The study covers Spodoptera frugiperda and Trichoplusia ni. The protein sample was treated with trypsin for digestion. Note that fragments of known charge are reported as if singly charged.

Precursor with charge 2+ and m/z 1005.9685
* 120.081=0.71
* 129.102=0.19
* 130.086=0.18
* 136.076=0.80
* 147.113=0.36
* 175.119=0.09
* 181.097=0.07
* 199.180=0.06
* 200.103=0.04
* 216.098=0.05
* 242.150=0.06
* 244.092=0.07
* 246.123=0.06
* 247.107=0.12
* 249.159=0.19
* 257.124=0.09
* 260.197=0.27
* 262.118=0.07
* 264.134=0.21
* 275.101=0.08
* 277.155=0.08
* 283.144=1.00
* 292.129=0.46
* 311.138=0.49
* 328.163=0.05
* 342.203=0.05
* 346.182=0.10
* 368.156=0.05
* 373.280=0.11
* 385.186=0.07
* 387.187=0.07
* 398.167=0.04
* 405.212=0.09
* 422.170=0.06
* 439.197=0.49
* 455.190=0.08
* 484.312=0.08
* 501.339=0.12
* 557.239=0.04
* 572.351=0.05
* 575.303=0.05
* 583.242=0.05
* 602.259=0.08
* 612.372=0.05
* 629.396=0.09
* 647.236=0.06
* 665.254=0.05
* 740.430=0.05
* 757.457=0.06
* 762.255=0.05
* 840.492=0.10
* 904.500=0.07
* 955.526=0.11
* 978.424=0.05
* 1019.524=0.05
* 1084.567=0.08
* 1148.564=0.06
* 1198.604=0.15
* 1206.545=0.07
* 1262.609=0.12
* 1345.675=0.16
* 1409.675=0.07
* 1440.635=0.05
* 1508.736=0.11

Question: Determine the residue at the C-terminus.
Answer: K (lysine).

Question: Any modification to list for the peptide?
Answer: Yes. Reportable: oxidation on M9.

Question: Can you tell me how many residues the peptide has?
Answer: The peptide is 15 residues long.

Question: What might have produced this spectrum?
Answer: FYQYFNEDM[Oxidation]QQQIIK
Posterior probability: 99%
Could also be: none found

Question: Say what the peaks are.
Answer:
ion	m/z
immonium F	120.081
y1-H2O	129.102
y1-NH3	130.086
immonium Y	136.076
y1	147.113
internal-NE-CO	216.098
internal-QI	242.150
internal-NE	244.092
internal-QQ	257.124
y2	260.197
internal-FN	262.118
internal-YQ-CO	264.134
a2	283.144
internal-YQ	292.129
b2	311.138
y3	373.280
b3-NH3	422.170
b3	439.197
internal-YQY	455.190
y4-NH3	484.312
y4	501.339
b4	602.259
y5-NH3	612.372
y5	629.396
y6-NH3	740.430
y6	757.457
y7-CH4SO	840.492
y7	904.500
y8-CH4SO	955.526
y8	1019.524
y9-CH4SO	1084.567
y9	1148.564
y10-CH4SO	1198.604
y10	1262.609
y11-CH4SO	1345.675
y11	1409.675
y12-CH4SO	1508.736

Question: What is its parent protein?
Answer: AP-3 complex subunit sigma-1 isoform X1 (LOC118280060, A0A9R0E563, Spodoptera frugiperda), residues 19 to 33 (not unique: other genes encoding it, 2).

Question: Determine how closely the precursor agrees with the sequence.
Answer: m/z calculated: 1005.9669. Resulting error: +1.6 ppm.